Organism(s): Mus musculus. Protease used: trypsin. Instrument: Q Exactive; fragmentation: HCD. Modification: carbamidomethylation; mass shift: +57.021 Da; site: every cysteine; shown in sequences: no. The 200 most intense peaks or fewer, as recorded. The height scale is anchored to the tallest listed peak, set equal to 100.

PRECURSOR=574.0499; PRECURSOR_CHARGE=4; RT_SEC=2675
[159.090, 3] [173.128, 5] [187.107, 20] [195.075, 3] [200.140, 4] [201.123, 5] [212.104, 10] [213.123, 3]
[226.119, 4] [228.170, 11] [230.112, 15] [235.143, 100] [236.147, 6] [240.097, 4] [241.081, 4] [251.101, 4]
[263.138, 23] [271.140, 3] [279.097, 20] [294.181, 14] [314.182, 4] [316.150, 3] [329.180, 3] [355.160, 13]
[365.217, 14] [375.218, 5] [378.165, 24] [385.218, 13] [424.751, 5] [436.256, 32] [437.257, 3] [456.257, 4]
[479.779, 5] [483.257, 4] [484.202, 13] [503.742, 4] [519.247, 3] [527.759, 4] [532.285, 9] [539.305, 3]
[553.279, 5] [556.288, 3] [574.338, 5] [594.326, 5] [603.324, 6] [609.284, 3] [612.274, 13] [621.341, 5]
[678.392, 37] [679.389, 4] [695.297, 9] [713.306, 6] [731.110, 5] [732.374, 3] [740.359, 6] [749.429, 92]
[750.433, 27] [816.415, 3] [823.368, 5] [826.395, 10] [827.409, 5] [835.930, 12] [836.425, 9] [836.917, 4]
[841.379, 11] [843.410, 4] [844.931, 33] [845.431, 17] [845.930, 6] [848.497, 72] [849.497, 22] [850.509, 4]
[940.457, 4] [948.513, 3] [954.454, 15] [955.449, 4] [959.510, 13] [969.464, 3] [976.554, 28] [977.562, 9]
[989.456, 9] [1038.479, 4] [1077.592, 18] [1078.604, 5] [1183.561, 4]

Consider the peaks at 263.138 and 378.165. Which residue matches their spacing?
The match is aspartate (D): gap 115.027, residue mass 115.027.

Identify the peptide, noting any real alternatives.
VYDVKPGAEEQTQVAK(+114.04)AAFK
ID confidence: near certain

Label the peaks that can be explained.
212.104 = int. QT-H2O; 226.119 = int. PGA; 228.170 = int. VK; 230.112 = int. QT; 235.143 = a2+; 236.147 = a2+ M+1; 251.101 = int. YD-CO; 263.138 = b2+; 279.097 = int. YD; 294.181 = y2+; 314.182 = int. AK(+114.04); 329.180 = int. TQV; 355.160 = int. PGAE; 365.217 = y3+; 375.218 = y6++; 378.165 = b3+; 385.218 = int. AK(+114.04)A; 424.751 = y7++; 436.256 = y4+; 437.257 = y4+ M+1; 456.257 = int. AK(+114.04)AA; 484.202 = int. PGAEE; 532.285 = int. K(+114.04)AAF; 539.305 = y9++; 594.326 = y10-H2O++; 678.392 = y5+; 679.389 = y5+ M+1; 732.374 = y12++; 749.429 = y6+; 750.433 = y6+ M+1; 835.930 = y15-H2O++; 836.425 = y15-H2O++ M+1; 844.931 = y15++; 845.431 = y15++ M+1; 845.930 = y15++ M+2; 848.497 = y7+; 849.497 = y7+ M+1; 976.554 = y8+; 977.562 = y8+ M+1

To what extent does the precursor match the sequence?
-2.0 ppm, based on a calculated m/z of 574.0510.

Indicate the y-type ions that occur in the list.
y2, y3, y4, y5, y6, y7, y8, y9, y12 and y15.